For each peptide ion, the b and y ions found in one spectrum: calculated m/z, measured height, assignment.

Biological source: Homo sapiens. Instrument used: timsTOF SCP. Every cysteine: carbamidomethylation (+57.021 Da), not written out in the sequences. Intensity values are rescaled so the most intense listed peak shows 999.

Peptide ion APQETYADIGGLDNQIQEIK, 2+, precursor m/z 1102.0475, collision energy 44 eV
260.197|526 (y2)
389.239|412 (y3)
426.198|785 (b4)
517.298|755 (y4)
527.246|679 (b5)
630.382|496 (y5)
690.309|999 (b6)
758.441|778 (y6)
761.346|602 (b7)
872.484|564 (y7)
876.373|496 (b8)
987.511|359 (y8)
989.457|991 (b9)
1046.479|465 (b10)
1103.500|465 (b11)
1157.616|252 (y10)
1214.638|442 (y11)
1216.584|442 (b12)
1513.786|343 (y14)

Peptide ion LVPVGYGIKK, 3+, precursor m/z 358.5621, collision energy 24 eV
275.208|637 (y2)
304.692|622 (y5^2+)
382.737|890 (y7^2+)
431.263|999 (y8^2+)
445.313|746 (y4)
608.377|470 (y5)
665.398|803 (y6)
764.466|934 (y7)

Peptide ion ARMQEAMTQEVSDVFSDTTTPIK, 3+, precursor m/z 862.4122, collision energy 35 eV
458.297|502 (y4)
559.345|414 (y5)
588.760|536 (b10^2+)
638.295|999 (b11^2+)
681.811|639 (b12^2+)
687.324|292 (b6)
739.324|604 (b13^2+)
775.420|195 (y7)
788.858|551 (b14^2+)
862.393|327 (b15^2+)
862.452|492 (y8)
884.436|458 (y16^2+)
919.412|292 (b8)
949.956|614 (y17^2+)
1009.520|234 (y9)
1013.946|599 (b18^2+)
1064.470|97 (b19^2+)
1223.615|283 (y11)
1310.647|185 (y12)

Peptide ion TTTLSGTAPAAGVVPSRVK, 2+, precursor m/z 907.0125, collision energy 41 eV
402.282|488 (y3)
417.234|614 (b4)
504.266|141 (b5)
586.367|621 (y5)
662.336|237 (b7)
685.436|518 (y6)
733.373|474 (b8)
841.525|377 (y8)
912.562|555 (y9)
972.500|481 (b11)
1080.652|999 (y11)
1151.690|400 (y12)

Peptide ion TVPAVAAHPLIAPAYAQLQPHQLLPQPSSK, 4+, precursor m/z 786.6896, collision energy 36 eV
616.343|628 (y11^2+)
643.341|757 (y6)
772.435|157 (b16^2+)
953.513|806 (y17^2+)
997.568|328 (y9)
1002.039|878 (y18^2+)
1037.558|999 (y19^2+)
1134.627|763 (y10)

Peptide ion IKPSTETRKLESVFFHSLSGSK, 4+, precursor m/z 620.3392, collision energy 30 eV
242.186|719 (b2)
491.282|646 (y5)
505.259|913 (y9^2+)
578.314|340 (y6)
715.373|646 (y7)
783.420|999 (y14^2+)
862.442|413 (y8)
911.994|460 (y16^2+)
913.510|446 (b8)

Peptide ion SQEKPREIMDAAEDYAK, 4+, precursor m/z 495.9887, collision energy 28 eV
237.121|615 (b4^2+)
381.213|525 (y3)
441.696|135 (y8^2+)
484.762|634 (b8^2+)
496.240|583 (y4)
570.288|442 (b5)
607.795|999 (b10^2+)
625.283|480 (y5)
643.314|775 (b11^2+)
678.832|615 (b12^2+)
696.320|704 (y6)
743.354|775 (b13^2+)
767.357|429 (y7)
1099.556|794 (b9)